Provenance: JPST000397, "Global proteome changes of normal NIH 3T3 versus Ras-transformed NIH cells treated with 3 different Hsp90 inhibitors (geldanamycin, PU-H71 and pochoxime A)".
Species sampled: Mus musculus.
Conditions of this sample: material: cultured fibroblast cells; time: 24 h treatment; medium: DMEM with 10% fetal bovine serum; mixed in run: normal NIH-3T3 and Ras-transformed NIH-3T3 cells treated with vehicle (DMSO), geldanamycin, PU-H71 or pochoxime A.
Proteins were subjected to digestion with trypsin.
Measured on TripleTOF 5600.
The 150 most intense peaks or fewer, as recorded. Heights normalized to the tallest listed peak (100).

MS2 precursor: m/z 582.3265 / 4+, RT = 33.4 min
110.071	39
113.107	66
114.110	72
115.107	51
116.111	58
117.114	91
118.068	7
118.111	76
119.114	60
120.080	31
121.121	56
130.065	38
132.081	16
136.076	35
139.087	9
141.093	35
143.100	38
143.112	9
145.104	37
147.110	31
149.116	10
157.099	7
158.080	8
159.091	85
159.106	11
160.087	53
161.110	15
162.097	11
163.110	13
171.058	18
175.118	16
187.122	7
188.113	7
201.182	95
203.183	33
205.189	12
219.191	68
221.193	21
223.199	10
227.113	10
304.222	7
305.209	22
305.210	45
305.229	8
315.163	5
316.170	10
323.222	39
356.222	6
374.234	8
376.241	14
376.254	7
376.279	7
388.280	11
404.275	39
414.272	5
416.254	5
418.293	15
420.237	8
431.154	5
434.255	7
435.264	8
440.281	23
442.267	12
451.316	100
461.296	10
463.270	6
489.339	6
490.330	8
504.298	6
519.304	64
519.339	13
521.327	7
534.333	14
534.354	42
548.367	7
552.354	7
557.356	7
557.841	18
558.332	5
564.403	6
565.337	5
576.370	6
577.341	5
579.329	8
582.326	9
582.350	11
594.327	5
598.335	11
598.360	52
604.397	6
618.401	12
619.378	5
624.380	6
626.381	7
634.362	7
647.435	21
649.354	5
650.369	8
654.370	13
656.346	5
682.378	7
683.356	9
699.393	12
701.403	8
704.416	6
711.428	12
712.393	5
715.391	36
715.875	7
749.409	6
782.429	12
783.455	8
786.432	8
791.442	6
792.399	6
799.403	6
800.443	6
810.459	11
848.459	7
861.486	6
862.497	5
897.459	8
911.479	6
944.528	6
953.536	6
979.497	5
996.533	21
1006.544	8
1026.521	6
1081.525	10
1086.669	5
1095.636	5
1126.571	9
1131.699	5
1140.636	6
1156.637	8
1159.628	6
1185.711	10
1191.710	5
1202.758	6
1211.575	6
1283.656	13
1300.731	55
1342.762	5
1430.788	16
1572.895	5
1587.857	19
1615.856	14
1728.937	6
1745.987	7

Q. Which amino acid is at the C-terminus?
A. Lysine (K).

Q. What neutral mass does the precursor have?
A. (m/z − 1.00728) × 4 = 2325.277 Da.

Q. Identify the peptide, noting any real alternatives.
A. [iTRAQ8plex]-VDYK[iTRAQ8plex]ADEWLM[Oxidation]K[iTRAQ8plex]
Reliability: 99%

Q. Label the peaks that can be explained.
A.
| m/z | ion |
|---|---|
| 451.316 | y1 |
| 117.114 | tag reporter |
| 159.091 | Imm-W |
| 118.111 | tag reporter |
| 114.110 | tag reporter |
| 113.107 | tag reporter |
| 519.304 | b2 |
| 119.114 | tag reporter |
| 116.111 | tag reporter |
| 121.121 | tag reporter |
| 1300.731 | b6 |
| 598.360 | y2 |
| 115.107 | tag reporter |
| 305.210 | intact tag |
| 534.354 | y2-CH4SO |
| 404.275 | b1 |
| 715.391 | b7++ |
| 136.076 | Imm-Y |
| 647.435 | y3-CH4SO |
| 1587.857 | a8 |
| 557.841 | b4++ |
| 1615.856 | b8 |
| 654.370 | a3 |
| 782.429 | internal DYK[iTRAQ8plex]A |
| 711.428 | y3 |
| 1185.711 | b5 |
| 582.326 | parent++++ |
| 682.378 | b3 |
| 376.279 | a1 |
| 1728.937 | b9 |
| 356.222 | y3++ |
| 431.154 | internal DEW |

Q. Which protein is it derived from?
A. Myosin-10 (Myh10, Q61879), residues 584 to 594 (other genes whose proteins hold it: 1).